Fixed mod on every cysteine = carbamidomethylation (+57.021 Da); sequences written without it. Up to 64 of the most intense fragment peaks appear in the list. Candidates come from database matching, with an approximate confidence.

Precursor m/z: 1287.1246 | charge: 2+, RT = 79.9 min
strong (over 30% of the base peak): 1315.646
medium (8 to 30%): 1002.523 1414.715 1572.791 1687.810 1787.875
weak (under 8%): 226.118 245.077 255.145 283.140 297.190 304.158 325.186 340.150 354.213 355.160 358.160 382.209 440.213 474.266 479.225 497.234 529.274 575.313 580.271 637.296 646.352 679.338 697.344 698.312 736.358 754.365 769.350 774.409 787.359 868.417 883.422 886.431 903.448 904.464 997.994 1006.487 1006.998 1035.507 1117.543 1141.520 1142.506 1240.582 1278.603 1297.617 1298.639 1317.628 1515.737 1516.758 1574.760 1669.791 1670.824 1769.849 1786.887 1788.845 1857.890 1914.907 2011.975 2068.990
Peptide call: EDLFGPGAVDGTVPTDVEQATGLER
Certainty: 99%
Mods: none; Elemental formula: C110H173N29O42; Monoisotopic mass: 2572.2293 Da; Precursor mass error: +2.1 ppm; Protein: Cytochrome c oxidase subunit 4, mitochondrial (SMACR_02046, A0A8S8ZVD3); Residues: 51-75; Precursor neutral mass: 2572.235 Da
Assignments:
| m/z | ion |
|---|---|
| 226.118 | internal PGA |
| 245.077 | b2 |
| 283.140 | internal GPGA |
| 304.158 | y2 |
| 325.186 | internal PGAV |
| 340.150 | b3-H2O |
| 358.160 | b3 |
| 440.213 | internal PGAVD |
| 474.266 | y4 |
| 497.234 | internal PGAVDG |
| 575.313 | y5 |
| 646.352 | y6 |
| 698.312 | b7-H2O |
| 769.350 | b8-H2O |
| 774.409 | y7 |
| 787.359 | b8 |
| 868.417 | b9-H2O |
| 886.431 | b9 |
| 903.448 | y8 |
| 997.994 | y20-NH3++ |
| 1002.523 | y9 |
| 1006.487 | y20++ |
| 1117.543 | y10 |
| 1141.520 | b12-H2O |
| 1240.582 | b13-H2O |
| 1278.603 | precursor-NH3++ |
| 1297.617 | y12-H2O |
| 1298.639 | y12-NH3 |
| 1315.646 | y12 |
| 1414.715 | y13 |
| 1515.737 | y14 |
| 1572.791 | y15 |
| 1669.791 | y16-H2O |
| 1687.810 | y16 |
| 1769.849 | y17-NH3 |
| 1786.887 | y17 |
| 1857.890 | y18 |
| 1914.907 | y19 |
| 2011.975 | y20 |
| 2068.990 | y21 |

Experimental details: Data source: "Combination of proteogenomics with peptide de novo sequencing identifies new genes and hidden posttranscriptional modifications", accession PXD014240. Sample origin: Sordaria macrospora. Sample details: strain: R19027 (wild type); genotype: wild type; genome: PRJNA391581; material: mycelium; time: 7 days; medium: BMM liquid medium; method: trypsin digestion, pH 8. Proteins were digested with trypsin.